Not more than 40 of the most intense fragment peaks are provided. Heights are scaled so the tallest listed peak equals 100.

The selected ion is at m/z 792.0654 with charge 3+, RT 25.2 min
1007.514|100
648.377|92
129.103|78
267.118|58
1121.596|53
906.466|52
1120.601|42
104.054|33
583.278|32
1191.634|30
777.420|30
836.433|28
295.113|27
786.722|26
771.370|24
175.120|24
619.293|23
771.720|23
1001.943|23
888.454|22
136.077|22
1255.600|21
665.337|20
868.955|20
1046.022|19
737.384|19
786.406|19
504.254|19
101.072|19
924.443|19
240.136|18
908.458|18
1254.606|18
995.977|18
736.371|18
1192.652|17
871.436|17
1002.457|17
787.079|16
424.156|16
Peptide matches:
* MYEKLAGMTGTALTEEPEFKK [0.99]
PTMs: none; Molecular formula: C105H168N24O34S2; Share of listed intensity explained: 69%; Bonds covered: 11 of 20; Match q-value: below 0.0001; Species: Acididesulfobacillus acetoxydans
Annotation:
* 1007.514 = y8
* 648.377 = y5
* 129.103 = y1-H2O
* 267.118 = a2
* 1121.596 = y9+i
* 906.466 = y7
* 1120.601 = y9
* 104.054 = imm M
* 583.278 = b11-H2O²⁺
* 1191.634 = y10
* 777.420 = y6
* 295.113 = b2
* 619.293 = b12-NH3²⁺
* 888.454 = y7-H2O
* 136.077 = imm Y
* 1255.600 = b12+i
* 665.337 = b5
* 504.254 = y8²⁺
* 924.443 = b8
* 1254.606 = b12
* 736.371 = b6
* 424.156 = b3

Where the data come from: Sample origin: Acididesulfobacillus acetoxydans. Peptides were generated by digestion with trypsin. Note that the data were acquired on Orbitrap Exploris 480 with HCD fragmentation.